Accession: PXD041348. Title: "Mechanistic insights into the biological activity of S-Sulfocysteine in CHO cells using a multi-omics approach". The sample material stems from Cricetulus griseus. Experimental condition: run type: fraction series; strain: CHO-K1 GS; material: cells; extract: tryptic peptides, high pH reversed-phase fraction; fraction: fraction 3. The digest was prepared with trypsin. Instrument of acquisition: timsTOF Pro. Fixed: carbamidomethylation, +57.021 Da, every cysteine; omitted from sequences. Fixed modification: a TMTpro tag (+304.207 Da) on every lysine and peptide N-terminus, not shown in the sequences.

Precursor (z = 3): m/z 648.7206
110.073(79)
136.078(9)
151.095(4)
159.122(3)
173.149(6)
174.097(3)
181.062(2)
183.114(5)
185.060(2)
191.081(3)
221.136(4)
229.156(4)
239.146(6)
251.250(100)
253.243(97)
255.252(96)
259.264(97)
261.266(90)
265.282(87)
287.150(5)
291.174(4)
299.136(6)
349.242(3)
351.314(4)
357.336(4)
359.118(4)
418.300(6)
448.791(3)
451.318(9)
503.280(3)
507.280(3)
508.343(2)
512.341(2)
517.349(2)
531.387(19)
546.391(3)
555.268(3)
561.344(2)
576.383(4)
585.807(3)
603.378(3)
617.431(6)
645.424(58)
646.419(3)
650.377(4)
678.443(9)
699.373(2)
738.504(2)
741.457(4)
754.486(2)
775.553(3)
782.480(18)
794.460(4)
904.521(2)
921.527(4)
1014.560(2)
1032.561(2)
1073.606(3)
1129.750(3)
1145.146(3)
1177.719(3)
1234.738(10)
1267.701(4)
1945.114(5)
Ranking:
  ILNHLQQDNLK: near certain, 99%
PTMs: only the fixed ones
Elemental formula: C74[13C]14H148N20[15N]4O24
Calculated monoisotopic mass: 1943.1449 Da
Matched intensity: 23%
Cleavages seen: 7 of 10
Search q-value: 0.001
Precursor neutral mass: 1943.140 Da
Order not fixed by the main ion series: L5-Q6, Q7-D8, N9-L10
Labelled peaks:
110.07 imm H
418.30 b1
451.32 y1
531.39 b2
546.39 y2-H2O
617.43 a3
645.42 b3
650.38 y8²⁺
678.44 y3
754.49 a4
782.48 b4
921.53 y5
1032.56 y6-NH3